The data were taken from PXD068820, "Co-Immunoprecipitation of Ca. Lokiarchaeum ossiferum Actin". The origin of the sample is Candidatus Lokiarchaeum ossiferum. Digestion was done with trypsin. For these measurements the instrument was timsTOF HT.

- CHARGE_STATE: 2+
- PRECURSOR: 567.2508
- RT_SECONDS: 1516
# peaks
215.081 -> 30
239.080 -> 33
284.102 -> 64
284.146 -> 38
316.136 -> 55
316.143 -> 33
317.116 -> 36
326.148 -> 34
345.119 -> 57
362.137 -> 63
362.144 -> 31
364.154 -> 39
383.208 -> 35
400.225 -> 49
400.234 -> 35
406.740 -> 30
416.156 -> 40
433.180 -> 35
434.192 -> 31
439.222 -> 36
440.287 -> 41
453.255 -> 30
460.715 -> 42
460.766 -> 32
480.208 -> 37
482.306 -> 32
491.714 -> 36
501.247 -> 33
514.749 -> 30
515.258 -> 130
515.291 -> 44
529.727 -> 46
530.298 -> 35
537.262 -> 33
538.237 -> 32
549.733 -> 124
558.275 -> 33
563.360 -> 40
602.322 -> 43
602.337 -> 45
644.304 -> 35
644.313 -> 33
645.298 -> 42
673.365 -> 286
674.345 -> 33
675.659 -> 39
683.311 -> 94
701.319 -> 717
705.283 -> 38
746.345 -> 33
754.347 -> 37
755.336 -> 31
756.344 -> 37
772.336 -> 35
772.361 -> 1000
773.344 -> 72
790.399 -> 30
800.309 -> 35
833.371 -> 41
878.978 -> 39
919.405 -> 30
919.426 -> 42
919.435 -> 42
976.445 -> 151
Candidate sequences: {"[+43.0058]-NGFAGEDQPR": "80%", "another sequence or form": "20%"}
Fragment ions: 215.081 = b2 | 345.119 = b3-NH3 | 362.144 = b3 | 383.208 = y3-NH3 | 400.234 = y3 | 416.156 = b4-NH3 | 433.180 = b4 | 480.208 = y9-NH3²⁺ | 515.258 = y4 | 644.304 = y5 | 683.311 = y6-H2O | 701.319 = y6 | 754.347 = y7-H2O | 755.336 = y7-NH3 | 772.361 = y7 | 919.426 = y8 | 976.445 = y9